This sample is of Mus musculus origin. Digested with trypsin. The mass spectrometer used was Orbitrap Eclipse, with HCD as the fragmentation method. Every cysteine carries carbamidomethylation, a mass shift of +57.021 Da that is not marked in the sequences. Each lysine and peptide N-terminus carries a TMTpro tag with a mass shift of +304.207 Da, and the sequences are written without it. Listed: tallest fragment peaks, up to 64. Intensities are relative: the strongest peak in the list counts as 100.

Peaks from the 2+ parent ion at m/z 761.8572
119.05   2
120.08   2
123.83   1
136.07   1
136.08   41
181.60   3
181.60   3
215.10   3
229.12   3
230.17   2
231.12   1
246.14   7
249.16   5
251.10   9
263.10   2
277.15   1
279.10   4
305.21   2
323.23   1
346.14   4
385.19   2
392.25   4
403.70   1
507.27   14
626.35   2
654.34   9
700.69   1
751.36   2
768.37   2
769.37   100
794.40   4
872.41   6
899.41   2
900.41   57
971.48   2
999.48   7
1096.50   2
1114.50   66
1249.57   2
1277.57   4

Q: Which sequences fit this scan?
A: SDFDMVDYLN, 0.99

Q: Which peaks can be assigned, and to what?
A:
y2 246.14
b1 392.25
b2 507.27
b3 654.34
b4 769.37
b5 900.41
b6 999.48
b7 1114.50
b8 1277.57
y2-NH3 229.12
b4-H2O 751.36
b7-H2O 1096.50
a3 626.35
a5 872.41
a6 971.48
a8 1249.57
internal-VD 215.10
internal-MV 231.12
internal-YL-CO 249.16
internal-DY-CO 251.10
internal-DF 263.10
internal-YL 277.15
internal-DY 279.10
internal-DMV 346.14
F immonium 120.08
Y immonium 136.08
whole tag 305.21